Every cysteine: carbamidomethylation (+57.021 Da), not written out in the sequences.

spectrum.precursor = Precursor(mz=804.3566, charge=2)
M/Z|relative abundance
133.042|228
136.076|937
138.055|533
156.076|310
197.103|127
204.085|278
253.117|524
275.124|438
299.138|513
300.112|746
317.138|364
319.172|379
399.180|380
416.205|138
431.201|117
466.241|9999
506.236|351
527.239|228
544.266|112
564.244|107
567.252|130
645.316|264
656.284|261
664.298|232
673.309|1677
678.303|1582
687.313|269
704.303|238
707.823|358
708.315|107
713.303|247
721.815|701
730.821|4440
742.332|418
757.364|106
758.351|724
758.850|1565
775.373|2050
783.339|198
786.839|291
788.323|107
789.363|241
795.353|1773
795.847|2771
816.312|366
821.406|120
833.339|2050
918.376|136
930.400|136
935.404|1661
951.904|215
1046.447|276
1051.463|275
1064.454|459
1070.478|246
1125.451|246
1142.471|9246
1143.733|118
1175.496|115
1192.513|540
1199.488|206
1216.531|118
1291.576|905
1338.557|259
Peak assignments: 466.24 is y4, 1142.47 is b9, 795.85 is precursor-NH3^2, 775.37 is y7, 833.34 is b6, 795.35 is precursor-H2O^2, 673.31 is b5, 935.40 is y8, 678.30 is b11^2, 1291.58 is y11, 300.11 is b2-NH3, 758.35 is y7-NH3, 721.82 is b12^2, 1192.51 is y10, 253.12 is y2, 1064.45 is y9, 399.18 is b3-NH3, 816.31 is b6-NH3, 317.14 is b2, 1046.45 is y9-H2O, 645.32 is a5, 656.28 is b5-NH3, 1338.56 is b11-NH3, 713.30 is b12-NH3^2, 1125.45 is b9-NH3, 133.04 is a1, 527.24 is b4-NH3, 1199.49 is b10, 416.21 is b3, 930.40 is b7, 918.38 is y8-NH3, 544.27 is b4, 564.24 is y5-NH3, 757.36 is y7-H2O
Candidates:
1. CRVQECPPDGRSF (confident)
Mods: only the fixed ones
Molecular formula: C65H102N22O22S2
Monoisotopic mass: 1606.6980 Da
Matched intensity: 75%
Cleavages seen: 10 of 12
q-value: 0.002
Observed mass: 1606.699 Da
Order taken from the database: C1-R2, P8-D9

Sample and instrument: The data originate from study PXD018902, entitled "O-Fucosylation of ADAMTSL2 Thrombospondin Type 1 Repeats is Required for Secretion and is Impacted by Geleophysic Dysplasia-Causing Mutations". Organism of origin: Mus musculus. Experimental condition: strain: HEK293T (expression host); material: purified recombinant ADAMTSL2-Myc-6xHis protein. Proteolytic enzyme: chymotrypsin. Recorded with HCD fragmentation (instrument: Q Exactive).